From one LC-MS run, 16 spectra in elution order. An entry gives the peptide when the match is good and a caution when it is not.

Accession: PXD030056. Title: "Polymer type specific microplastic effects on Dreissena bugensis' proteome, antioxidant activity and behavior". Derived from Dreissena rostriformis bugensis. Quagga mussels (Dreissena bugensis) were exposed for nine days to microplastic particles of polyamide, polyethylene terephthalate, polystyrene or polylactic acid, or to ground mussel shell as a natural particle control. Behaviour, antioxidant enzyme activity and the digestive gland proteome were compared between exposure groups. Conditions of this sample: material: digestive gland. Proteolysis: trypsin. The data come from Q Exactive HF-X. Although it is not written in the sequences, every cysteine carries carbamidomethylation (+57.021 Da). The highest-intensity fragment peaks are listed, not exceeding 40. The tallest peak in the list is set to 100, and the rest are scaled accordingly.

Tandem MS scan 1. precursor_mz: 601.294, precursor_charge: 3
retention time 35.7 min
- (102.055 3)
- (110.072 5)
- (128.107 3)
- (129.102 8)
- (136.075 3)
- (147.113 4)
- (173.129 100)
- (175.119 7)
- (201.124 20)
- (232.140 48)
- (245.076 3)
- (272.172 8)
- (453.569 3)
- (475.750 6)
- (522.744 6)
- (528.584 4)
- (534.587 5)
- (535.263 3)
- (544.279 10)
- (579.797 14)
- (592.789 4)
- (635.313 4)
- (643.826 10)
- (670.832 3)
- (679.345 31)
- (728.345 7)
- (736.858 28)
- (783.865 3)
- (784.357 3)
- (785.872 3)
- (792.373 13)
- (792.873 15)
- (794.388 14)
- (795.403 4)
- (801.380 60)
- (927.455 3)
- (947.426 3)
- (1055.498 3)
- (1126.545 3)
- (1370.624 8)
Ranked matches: {"SIEDAQAHRPHNVDGR": "99%"}
What each peak is: imm. E 102.055 | imm. H 110.072 | a2+ 173.129 | y1+ 175.119 | b2+ 201.124 | y2+ 232.140 | ED internal 245.076 | y8++ 475.750 | y14+++ 534.587 | y9++ 544.279 | y10++ 579.797 | y11-NH3++ 635.313 | y11++ 643.826 | y12-NH3++ 670.832 | y12++ 679.345 | y13++ 736.858 | b14++ 785.872 | y14-H2O++ 792.373 | y14-NH3++ 792.873 | y7+ 794.388 | y14++ 801.380

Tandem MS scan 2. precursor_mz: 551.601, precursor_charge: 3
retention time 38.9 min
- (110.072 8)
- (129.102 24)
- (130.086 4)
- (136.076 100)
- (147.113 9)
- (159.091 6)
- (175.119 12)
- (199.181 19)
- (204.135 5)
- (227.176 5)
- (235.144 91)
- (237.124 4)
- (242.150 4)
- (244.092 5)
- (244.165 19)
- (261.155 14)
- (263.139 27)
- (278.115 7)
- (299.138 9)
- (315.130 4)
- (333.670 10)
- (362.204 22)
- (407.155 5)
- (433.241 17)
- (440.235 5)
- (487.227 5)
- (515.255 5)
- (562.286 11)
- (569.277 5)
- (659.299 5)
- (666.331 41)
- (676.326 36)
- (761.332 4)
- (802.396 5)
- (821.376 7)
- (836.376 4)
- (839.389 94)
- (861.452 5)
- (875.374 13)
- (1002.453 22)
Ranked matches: {"WEKEGDQLPEQHR via the M+1 peak": "75%"}
What each peak is: imm. H 110.072 | imm. W 159.091 | y1+ 175.119 | y5++ 333.670 | y3+ 440.235 | y4+ 569.277 | y5+ 666.331

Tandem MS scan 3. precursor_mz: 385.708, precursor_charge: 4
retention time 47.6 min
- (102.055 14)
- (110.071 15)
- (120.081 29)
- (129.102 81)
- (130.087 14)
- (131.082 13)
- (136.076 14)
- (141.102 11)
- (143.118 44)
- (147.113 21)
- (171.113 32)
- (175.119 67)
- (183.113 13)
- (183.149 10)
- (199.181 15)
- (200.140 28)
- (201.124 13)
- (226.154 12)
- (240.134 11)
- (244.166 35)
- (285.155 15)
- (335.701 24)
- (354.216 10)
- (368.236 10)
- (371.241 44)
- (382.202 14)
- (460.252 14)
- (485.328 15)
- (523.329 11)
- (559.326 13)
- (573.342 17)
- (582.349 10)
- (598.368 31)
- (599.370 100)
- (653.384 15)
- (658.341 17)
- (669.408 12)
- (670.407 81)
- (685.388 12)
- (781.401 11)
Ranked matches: {"NLSSEKVEETFKK via the M+1 peak": "75%"}
What each peak is: imm. E 102.055 | imm. F 120.081 | y1-H2O+ 129.102 | y1-NH3+ 130.087 | y1+ 147.113 | a2+ 200.140 | y6-H2O++ 382.202 | y4+ 523.329 | y6+ 781.401

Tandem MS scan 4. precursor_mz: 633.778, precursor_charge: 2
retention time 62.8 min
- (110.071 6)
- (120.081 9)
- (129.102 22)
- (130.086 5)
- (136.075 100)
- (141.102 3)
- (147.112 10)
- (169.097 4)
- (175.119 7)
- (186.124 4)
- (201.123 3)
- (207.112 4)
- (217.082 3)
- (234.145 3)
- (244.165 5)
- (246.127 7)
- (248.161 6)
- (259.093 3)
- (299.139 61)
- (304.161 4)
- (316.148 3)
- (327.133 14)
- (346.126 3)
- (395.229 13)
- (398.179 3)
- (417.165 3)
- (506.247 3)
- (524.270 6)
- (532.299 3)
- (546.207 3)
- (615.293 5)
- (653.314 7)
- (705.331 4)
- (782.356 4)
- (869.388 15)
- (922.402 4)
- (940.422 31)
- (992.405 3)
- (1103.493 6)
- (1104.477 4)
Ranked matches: no peptide assigned

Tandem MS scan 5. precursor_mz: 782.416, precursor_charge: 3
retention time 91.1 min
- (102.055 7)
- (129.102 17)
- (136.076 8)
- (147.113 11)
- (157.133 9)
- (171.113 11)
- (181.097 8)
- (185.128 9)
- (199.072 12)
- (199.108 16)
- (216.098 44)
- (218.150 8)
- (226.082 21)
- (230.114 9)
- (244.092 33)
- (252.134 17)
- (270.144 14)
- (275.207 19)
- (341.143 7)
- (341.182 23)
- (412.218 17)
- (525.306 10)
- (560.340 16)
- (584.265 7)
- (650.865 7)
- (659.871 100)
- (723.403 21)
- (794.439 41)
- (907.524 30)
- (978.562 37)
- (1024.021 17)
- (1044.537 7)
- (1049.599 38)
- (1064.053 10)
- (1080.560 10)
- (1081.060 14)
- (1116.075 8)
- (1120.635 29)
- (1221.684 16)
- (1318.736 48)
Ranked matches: {"LAITEVDLERSETRLEAAEAK via the M+1 peak": "90%"}
What each peak is: imm. E 102.055 | y1-H2O+ 129.102 | y1+ 147.113 | a2+ 157.133 | b2+ 185.128 | y2+ 218.150 | y18++ 1024.021 | b19++ 1064.053 | y19++ 1080.560 | y19++ isotope 1081.060 | y20++ 1116.075

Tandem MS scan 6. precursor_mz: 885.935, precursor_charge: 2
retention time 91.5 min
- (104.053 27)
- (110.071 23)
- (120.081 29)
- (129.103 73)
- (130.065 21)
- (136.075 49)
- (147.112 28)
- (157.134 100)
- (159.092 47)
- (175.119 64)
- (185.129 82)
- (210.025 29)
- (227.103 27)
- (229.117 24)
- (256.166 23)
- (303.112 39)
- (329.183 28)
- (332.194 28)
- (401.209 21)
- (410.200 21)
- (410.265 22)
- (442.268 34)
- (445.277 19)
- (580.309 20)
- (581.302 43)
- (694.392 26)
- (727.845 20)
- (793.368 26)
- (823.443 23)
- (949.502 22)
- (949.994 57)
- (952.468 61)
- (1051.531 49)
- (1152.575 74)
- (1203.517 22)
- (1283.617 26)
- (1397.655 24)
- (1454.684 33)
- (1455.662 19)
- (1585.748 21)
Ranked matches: {"AIMGNMTVEEIYKDR via the M+1 peak": "99%"}
What each peak is: imm. M 104.053 | imm. Y 136.075 | a2+ 157.134 | y1+ 175.119 | b2+ 185.129 | VE internal 229.117 | MGN internal 303.112 | y3-NH3+ 401.209 | y4+ 581.302 | y5+ 694.392 | y12++ 727.845 | y13++ 793.368 | y6+ 823.443 | y7+ 952.468 | y8+ 1051.531 | y9+ 1152.575 | y10+ 1283.617 | y11+ 1397.655 | y12+ 1454.684 | y13+ 1585.748

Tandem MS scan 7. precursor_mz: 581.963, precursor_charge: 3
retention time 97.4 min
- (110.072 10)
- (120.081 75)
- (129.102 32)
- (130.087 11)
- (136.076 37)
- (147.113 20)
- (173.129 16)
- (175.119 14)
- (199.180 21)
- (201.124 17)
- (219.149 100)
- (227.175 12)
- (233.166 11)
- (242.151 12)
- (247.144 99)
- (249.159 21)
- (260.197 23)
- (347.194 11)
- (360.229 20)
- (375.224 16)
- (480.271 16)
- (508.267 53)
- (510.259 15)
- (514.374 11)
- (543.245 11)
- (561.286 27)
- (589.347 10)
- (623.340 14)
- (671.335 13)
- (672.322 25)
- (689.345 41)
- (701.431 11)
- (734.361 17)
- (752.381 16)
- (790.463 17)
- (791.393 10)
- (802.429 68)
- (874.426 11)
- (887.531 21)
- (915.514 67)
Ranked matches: {"RFGFPEGTVELYAEK via the M+1 peak": "99%"}
What each peak is: imm. F 120.081 | y1-H2O+ 129.102 | y1-NH3+ 130.087 | imm. Y 136.076 | y1+ 147.113 | y3+ 347.194 | a4+ 480.271 | b4+ 508.267 | y4+ 510.259 | y5+ 623.340 | b6+ 734.361 | y6+ 752.381 | b7+ 791.393 | b8-H2O+ 874.426

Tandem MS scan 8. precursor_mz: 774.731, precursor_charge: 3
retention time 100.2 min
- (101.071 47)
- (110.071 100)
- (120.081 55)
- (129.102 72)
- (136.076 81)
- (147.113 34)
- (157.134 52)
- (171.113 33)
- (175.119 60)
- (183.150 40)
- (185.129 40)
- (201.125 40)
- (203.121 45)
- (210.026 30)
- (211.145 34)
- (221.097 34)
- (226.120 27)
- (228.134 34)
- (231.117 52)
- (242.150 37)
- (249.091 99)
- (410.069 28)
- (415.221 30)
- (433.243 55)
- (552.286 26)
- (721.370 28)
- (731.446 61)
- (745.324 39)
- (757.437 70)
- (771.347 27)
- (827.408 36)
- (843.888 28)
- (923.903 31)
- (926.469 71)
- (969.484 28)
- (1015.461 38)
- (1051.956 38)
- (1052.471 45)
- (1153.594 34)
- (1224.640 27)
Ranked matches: {"M[Oxidation]TAISNHVVQAGGIVQEHPLGF via the M+1 peak": "90%"}
What each peak is: imm. Q 101.071 | imm. H 110.071 | imm. F 120.081 | a2+ 221.097 | GGI internal 228.134 | b2+ 249.091 | y4+ 433.243 | b7+ 771.347 | y7+ 827.408 | y8+ 926.469 | b9+ 969.484 | y11+ 1153.594 | y12+ 1224.640

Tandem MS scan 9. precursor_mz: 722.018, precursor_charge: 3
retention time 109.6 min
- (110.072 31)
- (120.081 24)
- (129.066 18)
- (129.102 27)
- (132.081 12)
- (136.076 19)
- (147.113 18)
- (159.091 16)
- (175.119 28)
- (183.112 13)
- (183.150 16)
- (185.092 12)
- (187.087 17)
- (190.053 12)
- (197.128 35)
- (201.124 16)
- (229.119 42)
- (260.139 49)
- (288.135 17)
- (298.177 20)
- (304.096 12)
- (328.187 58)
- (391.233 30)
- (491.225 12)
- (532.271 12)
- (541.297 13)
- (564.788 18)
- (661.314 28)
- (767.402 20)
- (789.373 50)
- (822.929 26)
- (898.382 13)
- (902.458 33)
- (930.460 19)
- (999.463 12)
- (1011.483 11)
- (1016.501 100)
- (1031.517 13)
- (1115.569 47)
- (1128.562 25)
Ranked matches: {"TWDDPSVQHDIKYWPFK via the M+2 peak": "60%"}
What each peak is: imm. H 110.072 | imm. F 120.081 | y1-H2O+ 129.102 | imm. Y 136.076 | y1+ 147.113 | imm. W 159.091 | a2+ 260.139 | b2+ 288.135 | y3+ 391.233 | y13++ 822.929 | b16-H2O++ 999.463

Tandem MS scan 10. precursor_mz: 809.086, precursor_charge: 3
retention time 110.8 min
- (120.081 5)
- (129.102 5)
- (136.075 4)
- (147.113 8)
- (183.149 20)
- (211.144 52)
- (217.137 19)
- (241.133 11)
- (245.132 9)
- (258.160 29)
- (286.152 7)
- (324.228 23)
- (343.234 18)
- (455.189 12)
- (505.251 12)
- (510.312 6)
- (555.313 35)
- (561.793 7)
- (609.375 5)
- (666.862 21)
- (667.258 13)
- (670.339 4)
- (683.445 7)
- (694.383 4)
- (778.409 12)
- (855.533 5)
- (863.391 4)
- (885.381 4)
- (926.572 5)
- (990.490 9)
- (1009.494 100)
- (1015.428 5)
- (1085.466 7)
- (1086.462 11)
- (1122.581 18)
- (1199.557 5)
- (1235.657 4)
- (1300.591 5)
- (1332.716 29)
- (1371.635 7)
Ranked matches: {"SAQEAGPVSTEVGPGMAATPAALALK via the M+1 peak": "60%"}
What each peak is: y1-H2O+ 129.102 | y1+ 147.113 | y7+ 683.445 | y9+ 855.533 | y10+ 926.572

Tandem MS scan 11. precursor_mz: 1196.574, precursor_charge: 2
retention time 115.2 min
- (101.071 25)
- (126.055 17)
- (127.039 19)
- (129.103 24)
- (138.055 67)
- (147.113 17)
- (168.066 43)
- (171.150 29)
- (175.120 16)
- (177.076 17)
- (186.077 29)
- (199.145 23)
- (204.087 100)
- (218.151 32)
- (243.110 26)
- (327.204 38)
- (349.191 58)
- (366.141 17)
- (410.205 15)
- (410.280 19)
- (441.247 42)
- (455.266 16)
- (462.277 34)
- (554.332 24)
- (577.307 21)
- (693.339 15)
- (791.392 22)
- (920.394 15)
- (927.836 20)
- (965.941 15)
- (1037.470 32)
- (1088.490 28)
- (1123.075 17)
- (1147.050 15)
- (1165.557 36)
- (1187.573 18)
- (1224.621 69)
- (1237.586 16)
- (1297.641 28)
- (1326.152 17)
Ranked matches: {"VVQNIDEEDLAKMDVDDIMAK via the M+1 peak": "99%"}
What each peak is: imm. Q 101.071 | y1-H2O+ 129.103 | y1+ 147.113 | a2+ 171.150 | b2+ 199.145 | y2+ 218.151 | QN internal 243.110 | b3+ 327.204 | y3+ 349.191 | b4+ 441.247 | VQNI internal 455.266 | y4+ 462.277 | b5+ 554.332 | y5+ 577.307 | y7+ 791.392 | y9+ 1037.470 | y19-NH3++ 1088.490 | y10+ 1165.557 | prec-NH3++ 1187.573

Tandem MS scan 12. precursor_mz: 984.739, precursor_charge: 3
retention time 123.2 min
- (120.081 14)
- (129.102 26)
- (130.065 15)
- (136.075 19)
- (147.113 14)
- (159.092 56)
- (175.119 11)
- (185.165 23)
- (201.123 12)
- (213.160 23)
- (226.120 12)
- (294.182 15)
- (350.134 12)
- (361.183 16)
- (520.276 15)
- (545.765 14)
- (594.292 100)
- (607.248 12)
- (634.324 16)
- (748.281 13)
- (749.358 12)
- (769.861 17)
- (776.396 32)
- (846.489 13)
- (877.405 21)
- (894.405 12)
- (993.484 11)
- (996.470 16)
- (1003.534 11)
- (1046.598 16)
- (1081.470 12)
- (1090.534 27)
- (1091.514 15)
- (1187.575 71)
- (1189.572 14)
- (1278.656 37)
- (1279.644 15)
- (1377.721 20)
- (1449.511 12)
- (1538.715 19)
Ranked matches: {"KPDDWDDEM[Oxidation]DGEWEPPMIDNPEFK via the M+1 peak": "75%", "KP[Oxidation]DDWDDEMDGEWEPPMIDNPEFK via the M+1 peak": "10%", "KPDDW[Oxidation]DDEMDGEWEPPMIDNPEFK via the M+1 peak": "5%"}
What each peak is, assuming the first: imm. F 120.081 | y1-H2O+ 129.102 | y1+ 147.113 | imm. W 159.092 | y2+ 294.182 | y4+ 520.276 | y9++ 545.765 | y10++ 594.292 | y5+ 634.324 | y8+ 993.484 | y9+ 1090.534 | y10+ 1187.575 | b12+ 1449.511

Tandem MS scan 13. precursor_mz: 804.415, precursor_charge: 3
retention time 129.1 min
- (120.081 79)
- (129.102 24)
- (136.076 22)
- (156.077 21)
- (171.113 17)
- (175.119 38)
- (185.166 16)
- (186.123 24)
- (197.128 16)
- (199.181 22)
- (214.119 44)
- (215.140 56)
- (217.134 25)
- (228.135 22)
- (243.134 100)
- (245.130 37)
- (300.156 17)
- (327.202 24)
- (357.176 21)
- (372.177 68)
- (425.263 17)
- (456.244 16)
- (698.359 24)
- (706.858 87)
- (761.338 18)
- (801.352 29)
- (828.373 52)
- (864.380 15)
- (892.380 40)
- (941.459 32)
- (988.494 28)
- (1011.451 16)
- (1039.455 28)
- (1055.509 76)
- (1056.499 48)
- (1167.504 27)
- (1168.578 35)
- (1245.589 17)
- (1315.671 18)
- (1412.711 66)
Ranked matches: {"LEEINVIGEPFLNINCEHLR via the M+2 peak": "98%"}
What each peak is: imm. F 120.081 | IG internal 171.113 | y1+ 175.119 | NV-CO internal 186.123 | NV internal 214.119 | a2+ 215.140 | PF-CO internal 217.134 | IN internal 228.135 | b2+ 243.134 | PF internal 245.130 | IGE internal 300.156 | INV internal 327.202 | EIN internal 357.176 | b3+ 372.177 | y3+ 425.263 | EINV internal 456.244 | y11++ 706.858 | y6+ 828.373 | y7+ 941.459 | y8+ 1055.509 | y9+ 1168.578 | y10+ 1315.671 | y11+ 1412.711

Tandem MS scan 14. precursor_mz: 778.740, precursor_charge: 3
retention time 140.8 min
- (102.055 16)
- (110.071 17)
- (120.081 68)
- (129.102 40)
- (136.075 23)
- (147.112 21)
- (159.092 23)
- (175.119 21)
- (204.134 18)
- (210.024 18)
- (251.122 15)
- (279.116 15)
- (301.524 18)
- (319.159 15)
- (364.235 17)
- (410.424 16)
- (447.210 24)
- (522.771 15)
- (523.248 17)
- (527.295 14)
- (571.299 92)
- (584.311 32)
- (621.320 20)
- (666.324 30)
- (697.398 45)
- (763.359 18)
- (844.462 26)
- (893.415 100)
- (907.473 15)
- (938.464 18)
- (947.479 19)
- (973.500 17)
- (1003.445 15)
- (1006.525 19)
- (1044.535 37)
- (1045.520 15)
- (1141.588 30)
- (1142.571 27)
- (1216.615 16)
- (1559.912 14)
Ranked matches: {"ILHYPPWVGEPPAIAMLEDGK via the M+1 peak": "99%"}
What each peak is: imm. E 102.055 | imm. H 110.071 | y1-H2O+ 129.102 | imm. Y 136.075 | y1+ 147.112 | imm. W 159.092 | y2+ 204.134 | y3+ 319.159 | b3+ 364.235 | y10++ 522.771 | b4+ 527.295 | y11++ 571.299 | PPWVGE internal 666.324 | y7+ 763.359 | b7+ 907.473 | y9+ 947.479 | y10+ 1044.535 | y11+ 1141.588

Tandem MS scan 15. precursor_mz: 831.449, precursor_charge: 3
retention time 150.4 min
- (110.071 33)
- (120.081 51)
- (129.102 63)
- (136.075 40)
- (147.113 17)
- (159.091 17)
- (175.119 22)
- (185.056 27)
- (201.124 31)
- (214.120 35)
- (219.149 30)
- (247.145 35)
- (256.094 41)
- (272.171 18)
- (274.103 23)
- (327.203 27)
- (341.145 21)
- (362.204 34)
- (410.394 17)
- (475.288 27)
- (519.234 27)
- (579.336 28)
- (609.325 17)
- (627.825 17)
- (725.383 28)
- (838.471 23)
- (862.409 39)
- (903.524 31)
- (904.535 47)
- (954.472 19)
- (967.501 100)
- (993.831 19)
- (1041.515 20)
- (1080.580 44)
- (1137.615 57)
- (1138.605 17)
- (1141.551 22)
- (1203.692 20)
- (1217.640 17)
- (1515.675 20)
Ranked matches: {"LKPTNNMVENLVGIELSYINTK via the M+2 peak": "90%"}
What each peak is: y1-H2O+ 129.102 | imm. Y 136.075 | y1+ 147.113 | KPT internal 327.203 | y3+ 362.204 | y4+ 475.288 | b11++ 627.825 | y6+ 725.383 | y7+ 838.471 | y8+ 967.501 | y9+ 1080.580 | y10+ 1137.615 | b10+ 1141.551

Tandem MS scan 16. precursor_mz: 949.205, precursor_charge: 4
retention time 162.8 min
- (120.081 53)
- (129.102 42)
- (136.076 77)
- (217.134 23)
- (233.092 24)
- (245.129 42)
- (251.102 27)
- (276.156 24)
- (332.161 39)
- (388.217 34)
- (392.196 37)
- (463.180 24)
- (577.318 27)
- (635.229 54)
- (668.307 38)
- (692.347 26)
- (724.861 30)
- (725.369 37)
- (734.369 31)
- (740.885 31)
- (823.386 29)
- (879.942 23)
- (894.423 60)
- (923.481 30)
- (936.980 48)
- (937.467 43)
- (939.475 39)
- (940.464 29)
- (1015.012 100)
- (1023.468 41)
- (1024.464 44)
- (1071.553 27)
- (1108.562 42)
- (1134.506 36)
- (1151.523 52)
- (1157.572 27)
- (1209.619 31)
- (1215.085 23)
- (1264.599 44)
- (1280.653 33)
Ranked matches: {"YSVPFFFEPSYDGDIGVNFMSLATGQGPEHKVEK via the M+1 peak": "90%"}
What each peak is: imm. F 120.081 | y1-H2O+ 129.102 | imm. Y 136.076 | PF-CO internal 217.134 | b2-H2O+ 233.092 | PF internal 245.129 | b2+ 251.102 | y2+ 276.156 | b3-H2O+ 332.161 | PFF internal 392.196 | PSYD internal 463.180 | PSYDGD internal 635.229 | PFFFE internal 668.307 | y14++ 740.885 | y16++ 879.942 | y8+ 923.481 | y19++ 1015.012 | y20++ 1071.553 | y10+ 1108.562 | y22++ 1157.572 | y11+ 1209.619 | y23++ 1215.085 | y12+ 1280.653